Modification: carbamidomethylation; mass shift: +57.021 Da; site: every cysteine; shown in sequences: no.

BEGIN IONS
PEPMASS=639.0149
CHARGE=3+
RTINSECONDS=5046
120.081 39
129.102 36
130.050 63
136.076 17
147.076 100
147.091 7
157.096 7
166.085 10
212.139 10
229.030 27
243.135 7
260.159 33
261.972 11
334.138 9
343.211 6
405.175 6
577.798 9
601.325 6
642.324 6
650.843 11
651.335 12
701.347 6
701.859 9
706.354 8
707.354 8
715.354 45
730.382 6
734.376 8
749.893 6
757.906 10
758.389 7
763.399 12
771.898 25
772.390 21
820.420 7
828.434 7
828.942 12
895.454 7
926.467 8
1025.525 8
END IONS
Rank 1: KKDPQGNGTVAGFELLLQ
Posterior probability: 0.90
Chemical formula: C85H139N23O27 | Explained intensity: 63% | Bond coverage: 7 of 17 | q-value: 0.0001 | Protein match: Growth arrest-specific protein 7 (GAS7, O60861) | Species: Homo sapiens | Residues whose order the peaks leave open: D3-T9, A11-E14
Interpreted peaks:
immonium F	120.08
b2^2	129.10
y1-NH3	130.05
y1	147.08
y2-NH3	243.14
y2	260.16
int. GFE	334.14
int. AGFE	405.18
b13-NH3^2	642.32
b14-H2O^2	706.35
b14^2	715.35
b15^2	771.90
b16^2	828.43
b16^2 isotope	828.94
b9	926.47
b10	1025.53

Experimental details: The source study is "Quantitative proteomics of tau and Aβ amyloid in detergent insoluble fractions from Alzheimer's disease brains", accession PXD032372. The sample comes from Homo sapiens. The sample: material: frontal cortex; clinical group: Alzheimer's disease. The digestion used Lys-N. How were the spectra acquired? On Orbitrap Eclipse, using HCD.